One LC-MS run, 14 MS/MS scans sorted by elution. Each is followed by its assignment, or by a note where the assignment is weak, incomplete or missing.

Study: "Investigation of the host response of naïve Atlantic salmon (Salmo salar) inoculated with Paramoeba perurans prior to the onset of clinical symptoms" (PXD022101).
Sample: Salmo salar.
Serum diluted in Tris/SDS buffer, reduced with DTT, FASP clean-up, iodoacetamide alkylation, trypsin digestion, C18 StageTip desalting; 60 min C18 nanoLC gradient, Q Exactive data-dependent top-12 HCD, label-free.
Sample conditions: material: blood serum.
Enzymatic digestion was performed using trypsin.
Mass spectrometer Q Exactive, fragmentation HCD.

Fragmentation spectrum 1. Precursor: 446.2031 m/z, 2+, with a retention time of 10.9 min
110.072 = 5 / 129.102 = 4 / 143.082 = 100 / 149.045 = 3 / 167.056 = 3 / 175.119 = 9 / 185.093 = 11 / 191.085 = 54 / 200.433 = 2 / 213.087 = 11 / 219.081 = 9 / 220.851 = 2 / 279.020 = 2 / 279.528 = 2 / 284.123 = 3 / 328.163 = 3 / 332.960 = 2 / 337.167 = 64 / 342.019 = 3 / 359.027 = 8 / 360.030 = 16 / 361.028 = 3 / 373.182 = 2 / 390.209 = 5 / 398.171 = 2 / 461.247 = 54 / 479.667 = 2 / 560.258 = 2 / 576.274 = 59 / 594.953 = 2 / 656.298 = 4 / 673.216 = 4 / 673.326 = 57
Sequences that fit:
  M(ox)APDGTQR [favoured]
Peak identities:
337.17: y6^2
576.27: y5
673.33: y6
461.25: y4
191.09: a2
185.09: internal-PD-28
213.09: internal-PD
219.08: b2
175.12: y1
656.30: y6-17
328.16: y6-18^2
284.12: internal-APD

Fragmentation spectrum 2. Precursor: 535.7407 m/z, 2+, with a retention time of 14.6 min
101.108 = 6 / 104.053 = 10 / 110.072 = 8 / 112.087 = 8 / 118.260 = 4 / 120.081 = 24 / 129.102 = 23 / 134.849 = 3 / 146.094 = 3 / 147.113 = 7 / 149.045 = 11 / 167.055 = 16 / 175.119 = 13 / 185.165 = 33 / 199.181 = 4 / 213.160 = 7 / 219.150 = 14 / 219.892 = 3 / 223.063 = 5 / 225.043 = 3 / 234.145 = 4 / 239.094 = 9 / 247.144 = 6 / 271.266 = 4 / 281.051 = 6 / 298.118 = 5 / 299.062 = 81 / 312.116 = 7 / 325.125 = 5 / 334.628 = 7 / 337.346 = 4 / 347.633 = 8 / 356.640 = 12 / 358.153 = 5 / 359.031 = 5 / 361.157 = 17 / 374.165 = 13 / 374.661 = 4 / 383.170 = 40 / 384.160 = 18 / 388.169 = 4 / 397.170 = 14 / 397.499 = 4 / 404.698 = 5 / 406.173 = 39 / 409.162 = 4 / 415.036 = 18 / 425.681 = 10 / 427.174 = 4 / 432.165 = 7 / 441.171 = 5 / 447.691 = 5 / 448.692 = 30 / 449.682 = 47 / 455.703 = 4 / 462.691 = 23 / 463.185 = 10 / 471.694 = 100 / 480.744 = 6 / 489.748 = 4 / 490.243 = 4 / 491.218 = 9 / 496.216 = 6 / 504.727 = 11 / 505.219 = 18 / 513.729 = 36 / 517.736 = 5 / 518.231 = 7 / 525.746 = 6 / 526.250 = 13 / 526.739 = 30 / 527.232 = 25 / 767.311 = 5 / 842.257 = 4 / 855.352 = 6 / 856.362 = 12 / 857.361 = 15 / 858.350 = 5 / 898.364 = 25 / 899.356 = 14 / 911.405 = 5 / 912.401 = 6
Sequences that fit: no confident match

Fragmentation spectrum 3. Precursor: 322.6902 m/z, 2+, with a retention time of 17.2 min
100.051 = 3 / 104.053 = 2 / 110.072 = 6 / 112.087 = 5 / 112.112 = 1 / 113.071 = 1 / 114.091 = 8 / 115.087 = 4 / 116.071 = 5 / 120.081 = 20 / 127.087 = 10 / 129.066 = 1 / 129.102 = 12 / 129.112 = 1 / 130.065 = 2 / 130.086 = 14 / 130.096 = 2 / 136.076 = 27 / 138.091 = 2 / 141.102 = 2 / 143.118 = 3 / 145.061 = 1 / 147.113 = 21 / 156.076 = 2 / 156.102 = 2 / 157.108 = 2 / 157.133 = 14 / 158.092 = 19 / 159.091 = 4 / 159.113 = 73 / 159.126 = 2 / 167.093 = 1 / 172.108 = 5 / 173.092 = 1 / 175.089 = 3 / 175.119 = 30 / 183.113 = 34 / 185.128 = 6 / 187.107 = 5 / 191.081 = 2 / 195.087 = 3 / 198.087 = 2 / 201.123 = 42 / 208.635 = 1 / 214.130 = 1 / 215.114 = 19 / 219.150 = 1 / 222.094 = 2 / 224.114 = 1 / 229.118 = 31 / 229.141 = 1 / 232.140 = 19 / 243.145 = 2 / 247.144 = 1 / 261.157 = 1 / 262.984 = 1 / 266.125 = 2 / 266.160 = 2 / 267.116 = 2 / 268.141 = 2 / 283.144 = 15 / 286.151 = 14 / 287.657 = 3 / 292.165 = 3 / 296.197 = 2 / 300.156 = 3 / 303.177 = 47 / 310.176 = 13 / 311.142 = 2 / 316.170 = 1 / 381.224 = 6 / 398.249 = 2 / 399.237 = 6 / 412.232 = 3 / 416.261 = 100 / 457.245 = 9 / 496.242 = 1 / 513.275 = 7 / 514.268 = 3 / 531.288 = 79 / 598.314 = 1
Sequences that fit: no peptide assigned

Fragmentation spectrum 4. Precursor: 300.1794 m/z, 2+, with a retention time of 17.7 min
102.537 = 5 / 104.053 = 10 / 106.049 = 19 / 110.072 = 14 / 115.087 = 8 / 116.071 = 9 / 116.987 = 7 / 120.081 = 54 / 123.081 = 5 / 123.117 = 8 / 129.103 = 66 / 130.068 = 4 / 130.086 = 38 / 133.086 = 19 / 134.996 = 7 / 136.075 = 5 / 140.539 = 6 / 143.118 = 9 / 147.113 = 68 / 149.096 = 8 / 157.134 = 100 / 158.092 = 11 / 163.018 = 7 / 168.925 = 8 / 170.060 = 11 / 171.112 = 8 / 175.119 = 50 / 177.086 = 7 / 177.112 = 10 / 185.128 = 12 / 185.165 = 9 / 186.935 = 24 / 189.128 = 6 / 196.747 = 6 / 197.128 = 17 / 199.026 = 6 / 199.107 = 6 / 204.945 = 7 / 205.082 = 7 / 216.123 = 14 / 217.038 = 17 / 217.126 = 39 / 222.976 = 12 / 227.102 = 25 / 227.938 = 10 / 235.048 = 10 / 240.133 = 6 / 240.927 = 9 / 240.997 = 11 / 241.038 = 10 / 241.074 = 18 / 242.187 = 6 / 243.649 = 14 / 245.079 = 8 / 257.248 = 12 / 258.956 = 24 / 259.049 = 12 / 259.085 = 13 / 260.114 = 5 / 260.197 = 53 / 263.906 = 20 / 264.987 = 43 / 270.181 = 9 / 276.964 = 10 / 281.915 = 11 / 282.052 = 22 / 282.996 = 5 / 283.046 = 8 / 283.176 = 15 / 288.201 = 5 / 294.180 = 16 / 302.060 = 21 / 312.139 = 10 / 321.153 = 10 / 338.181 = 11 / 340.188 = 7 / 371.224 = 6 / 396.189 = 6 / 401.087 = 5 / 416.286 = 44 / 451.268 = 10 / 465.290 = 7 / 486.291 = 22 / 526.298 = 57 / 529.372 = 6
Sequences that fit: no peptide assigned

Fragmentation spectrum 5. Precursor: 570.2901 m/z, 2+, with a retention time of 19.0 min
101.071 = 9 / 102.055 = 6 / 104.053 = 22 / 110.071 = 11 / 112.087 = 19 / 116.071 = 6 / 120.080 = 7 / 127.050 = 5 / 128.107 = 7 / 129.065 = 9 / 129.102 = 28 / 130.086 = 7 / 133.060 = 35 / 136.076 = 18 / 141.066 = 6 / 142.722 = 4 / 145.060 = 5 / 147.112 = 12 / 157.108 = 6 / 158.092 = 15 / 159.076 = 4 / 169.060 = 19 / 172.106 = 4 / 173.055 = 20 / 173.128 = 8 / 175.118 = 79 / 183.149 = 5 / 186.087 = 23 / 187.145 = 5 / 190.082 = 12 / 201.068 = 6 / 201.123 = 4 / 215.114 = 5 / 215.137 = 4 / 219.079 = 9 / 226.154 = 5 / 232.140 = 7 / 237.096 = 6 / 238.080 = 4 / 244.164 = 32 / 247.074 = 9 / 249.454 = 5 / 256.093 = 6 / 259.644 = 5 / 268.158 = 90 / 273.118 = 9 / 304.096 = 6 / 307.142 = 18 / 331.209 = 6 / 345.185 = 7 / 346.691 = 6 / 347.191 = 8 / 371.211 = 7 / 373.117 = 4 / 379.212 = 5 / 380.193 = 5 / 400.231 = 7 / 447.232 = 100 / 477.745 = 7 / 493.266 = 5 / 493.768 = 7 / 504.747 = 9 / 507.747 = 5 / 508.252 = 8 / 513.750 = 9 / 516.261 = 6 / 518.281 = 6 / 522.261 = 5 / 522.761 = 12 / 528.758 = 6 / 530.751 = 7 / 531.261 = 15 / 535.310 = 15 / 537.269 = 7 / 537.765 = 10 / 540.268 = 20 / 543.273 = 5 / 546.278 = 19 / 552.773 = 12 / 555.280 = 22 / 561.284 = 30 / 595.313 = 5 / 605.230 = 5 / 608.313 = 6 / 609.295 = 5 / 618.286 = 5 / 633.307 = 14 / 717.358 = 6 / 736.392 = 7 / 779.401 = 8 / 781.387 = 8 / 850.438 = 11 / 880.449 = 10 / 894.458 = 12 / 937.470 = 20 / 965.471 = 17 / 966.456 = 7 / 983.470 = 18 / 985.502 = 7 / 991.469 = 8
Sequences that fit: not identified

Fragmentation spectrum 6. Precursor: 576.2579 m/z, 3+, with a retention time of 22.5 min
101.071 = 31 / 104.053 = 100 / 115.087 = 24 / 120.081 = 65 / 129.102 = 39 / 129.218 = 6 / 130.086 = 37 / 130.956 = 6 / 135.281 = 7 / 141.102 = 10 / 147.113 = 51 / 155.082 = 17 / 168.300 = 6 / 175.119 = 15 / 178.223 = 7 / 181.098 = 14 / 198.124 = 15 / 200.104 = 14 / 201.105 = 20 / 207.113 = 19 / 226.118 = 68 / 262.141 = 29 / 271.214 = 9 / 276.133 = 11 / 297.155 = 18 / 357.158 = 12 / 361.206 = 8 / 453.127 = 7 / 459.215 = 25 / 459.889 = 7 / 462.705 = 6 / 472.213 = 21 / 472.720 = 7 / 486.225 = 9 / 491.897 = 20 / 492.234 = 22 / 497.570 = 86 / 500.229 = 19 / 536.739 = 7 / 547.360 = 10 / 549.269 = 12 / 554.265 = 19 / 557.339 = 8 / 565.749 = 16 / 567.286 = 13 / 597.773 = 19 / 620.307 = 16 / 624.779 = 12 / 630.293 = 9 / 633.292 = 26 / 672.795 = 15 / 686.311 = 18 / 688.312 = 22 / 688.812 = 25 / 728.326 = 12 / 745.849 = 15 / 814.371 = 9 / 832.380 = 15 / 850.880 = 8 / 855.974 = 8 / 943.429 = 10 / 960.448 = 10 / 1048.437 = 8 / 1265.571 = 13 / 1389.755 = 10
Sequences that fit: none found

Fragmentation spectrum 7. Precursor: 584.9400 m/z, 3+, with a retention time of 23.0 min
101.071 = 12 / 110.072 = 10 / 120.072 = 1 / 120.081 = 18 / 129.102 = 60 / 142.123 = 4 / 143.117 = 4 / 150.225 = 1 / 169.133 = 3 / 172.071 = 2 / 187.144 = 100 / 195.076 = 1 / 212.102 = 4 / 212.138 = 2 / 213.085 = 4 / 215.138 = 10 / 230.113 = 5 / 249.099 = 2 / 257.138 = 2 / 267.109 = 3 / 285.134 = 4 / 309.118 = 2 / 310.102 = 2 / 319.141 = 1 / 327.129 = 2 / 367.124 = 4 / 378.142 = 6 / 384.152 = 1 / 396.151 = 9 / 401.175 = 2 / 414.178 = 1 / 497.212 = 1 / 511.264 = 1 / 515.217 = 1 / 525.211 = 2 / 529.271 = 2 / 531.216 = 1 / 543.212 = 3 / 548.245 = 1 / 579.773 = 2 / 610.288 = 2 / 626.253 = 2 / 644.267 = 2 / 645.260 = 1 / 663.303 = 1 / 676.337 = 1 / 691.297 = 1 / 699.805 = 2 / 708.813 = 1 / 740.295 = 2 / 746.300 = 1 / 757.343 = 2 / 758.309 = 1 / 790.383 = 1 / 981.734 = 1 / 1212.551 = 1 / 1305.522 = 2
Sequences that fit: no reliable match

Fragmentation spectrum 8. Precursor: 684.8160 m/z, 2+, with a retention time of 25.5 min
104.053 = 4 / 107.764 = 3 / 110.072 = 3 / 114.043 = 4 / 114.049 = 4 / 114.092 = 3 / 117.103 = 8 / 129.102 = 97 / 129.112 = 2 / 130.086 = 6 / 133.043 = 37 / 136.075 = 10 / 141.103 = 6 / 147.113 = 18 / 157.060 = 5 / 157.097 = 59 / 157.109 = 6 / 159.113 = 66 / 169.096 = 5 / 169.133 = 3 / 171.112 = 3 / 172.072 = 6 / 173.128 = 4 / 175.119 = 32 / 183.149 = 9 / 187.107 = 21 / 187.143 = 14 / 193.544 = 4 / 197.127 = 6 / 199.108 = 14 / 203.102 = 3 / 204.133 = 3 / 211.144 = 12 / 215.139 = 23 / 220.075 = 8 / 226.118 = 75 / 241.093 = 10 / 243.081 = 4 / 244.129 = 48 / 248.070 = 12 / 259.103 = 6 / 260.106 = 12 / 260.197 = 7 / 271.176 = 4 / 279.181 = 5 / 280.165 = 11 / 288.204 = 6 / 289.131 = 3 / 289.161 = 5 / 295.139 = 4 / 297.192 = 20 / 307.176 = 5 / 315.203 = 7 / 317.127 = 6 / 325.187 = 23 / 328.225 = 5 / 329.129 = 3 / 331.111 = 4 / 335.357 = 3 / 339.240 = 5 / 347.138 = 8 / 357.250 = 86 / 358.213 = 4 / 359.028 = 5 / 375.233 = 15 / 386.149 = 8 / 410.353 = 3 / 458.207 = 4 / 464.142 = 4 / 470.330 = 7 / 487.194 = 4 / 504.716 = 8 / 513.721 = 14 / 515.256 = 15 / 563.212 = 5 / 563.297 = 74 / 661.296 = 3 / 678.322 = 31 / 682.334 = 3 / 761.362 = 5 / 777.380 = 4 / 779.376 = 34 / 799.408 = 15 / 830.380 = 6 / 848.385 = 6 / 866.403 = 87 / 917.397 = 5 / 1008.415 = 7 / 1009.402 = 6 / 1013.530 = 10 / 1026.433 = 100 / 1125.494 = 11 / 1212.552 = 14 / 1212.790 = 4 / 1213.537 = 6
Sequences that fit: none found

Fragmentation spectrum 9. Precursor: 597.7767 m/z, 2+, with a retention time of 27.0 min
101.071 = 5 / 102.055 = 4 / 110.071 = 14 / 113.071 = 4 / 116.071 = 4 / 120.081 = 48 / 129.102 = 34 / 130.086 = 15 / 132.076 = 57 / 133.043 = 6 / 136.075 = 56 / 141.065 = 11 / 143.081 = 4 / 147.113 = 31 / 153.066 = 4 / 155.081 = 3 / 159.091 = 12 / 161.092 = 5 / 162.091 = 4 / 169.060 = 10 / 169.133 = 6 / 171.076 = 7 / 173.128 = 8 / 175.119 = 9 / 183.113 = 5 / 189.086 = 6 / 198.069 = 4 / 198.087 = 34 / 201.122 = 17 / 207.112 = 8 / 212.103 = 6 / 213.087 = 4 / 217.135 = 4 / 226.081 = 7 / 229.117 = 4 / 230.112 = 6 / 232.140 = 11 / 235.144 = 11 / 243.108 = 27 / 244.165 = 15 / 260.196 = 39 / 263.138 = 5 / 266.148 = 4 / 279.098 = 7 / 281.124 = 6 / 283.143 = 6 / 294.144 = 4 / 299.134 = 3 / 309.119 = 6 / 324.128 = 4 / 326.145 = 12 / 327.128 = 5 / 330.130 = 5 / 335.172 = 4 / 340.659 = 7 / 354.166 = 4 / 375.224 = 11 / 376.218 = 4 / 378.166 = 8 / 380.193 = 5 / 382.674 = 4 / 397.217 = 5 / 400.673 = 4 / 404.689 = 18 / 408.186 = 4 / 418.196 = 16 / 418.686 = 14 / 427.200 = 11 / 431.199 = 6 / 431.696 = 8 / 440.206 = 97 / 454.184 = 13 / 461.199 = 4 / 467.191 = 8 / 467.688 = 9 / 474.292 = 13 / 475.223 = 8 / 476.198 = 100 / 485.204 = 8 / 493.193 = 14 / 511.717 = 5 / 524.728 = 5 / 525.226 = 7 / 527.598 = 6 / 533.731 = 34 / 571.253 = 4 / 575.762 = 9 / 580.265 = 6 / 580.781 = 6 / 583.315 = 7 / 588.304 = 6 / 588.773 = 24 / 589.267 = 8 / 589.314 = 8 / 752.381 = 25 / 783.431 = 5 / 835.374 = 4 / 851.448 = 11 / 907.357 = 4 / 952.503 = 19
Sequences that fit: unknown

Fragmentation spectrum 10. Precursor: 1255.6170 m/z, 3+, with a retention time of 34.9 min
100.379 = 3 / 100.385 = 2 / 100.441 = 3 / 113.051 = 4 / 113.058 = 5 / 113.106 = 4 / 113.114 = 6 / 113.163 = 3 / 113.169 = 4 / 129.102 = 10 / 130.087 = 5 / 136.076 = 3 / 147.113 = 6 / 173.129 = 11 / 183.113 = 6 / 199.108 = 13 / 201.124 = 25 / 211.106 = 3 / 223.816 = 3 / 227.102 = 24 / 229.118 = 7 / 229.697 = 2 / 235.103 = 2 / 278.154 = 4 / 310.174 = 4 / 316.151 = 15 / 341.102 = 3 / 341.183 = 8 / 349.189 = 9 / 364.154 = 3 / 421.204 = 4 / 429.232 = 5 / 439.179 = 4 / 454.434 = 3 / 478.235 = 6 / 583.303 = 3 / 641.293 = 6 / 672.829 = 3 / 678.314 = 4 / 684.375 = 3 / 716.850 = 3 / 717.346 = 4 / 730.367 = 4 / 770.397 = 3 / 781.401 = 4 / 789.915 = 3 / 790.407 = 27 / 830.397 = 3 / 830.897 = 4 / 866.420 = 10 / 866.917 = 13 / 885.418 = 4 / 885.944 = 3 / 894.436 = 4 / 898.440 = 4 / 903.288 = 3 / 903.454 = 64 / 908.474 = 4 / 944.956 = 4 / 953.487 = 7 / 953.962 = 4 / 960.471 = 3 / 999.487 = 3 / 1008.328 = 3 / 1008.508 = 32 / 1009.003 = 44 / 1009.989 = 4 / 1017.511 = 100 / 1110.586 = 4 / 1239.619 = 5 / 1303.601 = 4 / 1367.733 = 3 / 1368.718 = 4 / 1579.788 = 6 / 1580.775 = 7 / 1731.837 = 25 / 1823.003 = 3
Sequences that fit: none found

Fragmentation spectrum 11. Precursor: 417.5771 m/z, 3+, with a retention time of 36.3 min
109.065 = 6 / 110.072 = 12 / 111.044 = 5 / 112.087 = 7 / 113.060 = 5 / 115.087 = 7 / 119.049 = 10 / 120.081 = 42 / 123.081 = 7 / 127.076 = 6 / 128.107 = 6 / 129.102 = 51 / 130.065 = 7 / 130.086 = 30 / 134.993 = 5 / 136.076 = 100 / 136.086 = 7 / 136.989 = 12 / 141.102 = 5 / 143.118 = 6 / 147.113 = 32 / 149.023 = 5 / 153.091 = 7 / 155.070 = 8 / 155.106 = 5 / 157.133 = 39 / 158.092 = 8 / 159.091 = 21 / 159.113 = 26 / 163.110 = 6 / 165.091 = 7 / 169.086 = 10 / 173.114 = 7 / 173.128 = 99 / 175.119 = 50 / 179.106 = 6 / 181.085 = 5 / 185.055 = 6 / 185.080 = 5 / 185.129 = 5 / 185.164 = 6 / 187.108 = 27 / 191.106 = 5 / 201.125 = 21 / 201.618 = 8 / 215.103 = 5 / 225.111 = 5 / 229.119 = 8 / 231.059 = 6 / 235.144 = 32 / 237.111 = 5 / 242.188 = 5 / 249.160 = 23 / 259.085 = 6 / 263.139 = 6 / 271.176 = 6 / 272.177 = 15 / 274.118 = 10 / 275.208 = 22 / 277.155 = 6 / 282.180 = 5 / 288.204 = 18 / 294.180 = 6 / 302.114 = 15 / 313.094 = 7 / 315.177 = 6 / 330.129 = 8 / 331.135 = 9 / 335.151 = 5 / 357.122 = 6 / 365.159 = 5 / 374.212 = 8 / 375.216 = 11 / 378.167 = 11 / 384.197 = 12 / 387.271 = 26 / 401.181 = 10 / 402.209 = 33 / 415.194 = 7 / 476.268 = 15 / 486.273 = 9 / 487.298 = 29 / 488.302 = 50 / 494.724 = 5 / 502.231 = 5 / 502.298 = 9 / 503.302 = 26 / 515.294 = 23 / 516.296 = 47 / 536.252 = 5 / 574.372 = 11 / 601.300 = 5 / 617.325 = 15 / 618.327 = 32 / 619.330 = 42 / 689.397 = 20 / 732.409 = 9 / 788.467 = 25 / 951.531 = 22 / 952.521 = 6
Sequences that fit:
  VSIYVDWIKK [secure]
Theoretical neutral mass: 1249.7071 Da
Intensity explained: 28%
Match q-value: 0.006
Peak identities:
136.08: Y immonium
129.10: y1-18
147.11: y1
130.09: y1-17
187.11: b2
159.11: a2
788.47: y6
951.53: y7
275.21: y2
159.09: W immonium
689.40: y5
476.27: y7^2
378.17: internal-YVD
574.37: y4
401.18: internal-VDW
282.18: b3-18

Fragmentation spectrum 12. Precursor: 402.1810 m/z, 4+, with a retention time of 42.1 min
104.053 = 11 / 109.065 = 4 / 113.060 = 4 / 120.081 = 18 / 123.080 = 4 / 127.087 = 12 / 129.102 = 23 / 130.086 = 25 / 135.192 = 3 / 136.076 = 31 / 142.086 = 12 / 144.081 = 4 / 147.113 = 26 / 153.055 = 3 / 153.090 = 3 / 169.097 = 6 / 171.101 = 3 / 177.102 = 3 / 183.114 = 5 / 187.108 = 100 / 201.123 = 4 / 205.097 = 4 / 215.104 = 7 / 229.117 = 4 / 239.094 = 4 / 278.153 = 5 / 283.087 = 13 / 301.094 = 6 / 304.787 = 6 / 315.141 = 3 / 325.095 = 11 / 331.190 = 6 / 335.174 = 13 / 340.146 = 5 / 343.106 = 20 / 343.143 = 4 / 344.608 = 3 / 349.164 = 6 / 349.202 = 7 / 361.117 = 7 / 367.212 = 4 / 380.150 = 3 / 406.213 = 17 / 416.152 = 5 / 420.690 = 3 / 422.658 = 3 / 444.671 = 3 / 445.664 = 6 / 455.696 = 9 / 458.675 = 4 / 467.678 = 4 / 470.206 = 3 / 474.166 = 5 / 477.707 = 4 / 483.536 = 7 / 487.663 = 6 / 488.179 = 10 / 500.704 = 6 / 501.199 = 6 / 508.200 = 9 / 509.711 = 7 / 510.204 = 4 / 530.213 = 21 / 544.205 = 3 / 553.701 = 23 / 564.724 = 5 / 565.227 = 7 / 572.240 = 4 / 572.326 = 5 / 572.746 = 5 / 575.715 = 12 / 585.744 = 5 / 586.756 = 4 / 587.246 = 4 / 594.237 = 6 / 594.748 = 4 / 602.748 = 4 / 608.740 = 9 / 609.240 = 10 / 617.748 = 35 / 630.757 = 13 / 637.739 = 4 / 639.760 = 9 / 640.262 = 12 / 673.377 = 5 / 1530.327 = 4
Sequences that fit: no reliable match

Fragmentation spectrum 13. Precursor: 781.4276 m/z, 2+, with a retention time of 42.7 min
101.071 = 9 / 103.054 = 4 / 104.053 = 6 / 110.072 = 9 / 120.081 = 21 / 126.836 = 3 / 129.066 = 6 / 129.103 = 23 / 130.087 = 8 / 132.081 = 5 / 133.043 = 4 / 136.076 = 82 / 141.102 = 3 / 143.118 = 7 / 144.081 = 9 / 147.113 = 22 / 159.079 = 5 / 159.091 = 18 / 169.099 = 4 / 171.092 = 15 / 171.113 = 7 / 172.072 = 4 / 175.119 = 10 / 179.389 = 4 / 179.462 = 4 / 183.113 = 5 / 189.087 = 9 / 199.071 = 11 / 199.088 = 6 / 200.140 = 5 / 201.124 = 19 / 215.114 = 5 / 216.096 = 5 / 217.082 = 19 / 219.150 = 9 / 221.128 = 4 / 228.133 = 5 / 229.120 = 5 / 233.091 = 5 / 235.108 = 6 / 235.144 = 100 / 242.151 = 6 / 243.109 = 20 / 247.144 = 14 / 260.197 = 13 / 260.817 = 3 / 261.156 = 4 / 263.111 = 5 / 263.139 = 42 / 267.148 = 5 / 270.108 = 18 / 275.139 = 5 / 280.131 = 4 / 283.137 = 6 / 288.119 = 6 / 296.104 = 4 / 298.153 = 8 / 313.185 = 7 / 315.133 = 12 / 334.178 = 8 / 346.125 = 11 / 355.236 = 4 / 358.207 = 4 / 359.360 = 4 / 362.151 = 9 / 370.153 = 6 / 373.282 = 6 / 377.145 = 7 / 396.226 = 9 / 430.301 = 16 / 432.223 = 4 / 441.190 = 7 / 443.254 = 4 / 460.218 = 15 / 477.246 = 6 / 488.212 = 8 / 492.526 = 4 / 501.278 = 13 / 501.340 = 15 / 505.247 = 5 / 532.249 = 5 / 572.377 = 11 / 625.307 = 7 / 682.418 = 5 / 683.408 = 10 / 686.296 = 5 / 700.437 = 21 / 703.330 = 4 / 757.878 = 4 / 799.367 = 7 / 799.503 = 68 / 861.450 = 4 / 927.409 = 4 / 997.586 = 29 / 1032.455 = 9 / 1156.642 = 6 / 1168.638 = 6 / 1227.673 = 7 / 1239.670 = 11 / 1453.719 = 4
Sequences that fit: no peptide assigned

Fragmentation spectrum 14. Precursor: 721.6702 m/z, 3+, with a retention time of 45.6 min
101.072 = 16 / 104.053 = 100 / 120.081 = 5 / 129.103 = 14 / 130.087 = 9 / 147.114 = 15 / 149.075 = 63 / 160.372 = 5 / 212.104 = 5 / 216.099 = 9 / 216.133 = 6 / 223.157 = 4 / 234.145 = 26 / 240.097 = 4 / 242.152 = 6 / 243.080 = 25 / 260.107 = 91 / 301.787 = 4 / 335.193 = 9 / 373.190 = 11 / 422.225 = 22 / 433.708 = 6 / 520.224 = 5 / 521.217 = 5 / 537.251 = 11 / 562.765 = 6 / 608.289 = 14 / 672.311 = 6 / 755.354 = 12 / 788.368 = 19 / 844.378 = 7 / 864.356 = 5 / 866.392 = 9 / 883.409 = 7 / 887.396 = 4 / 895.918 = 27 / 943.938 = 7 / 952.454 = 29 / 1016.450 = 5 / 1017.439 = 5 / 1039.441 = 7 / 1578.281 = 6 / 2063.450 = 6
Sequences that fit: not identified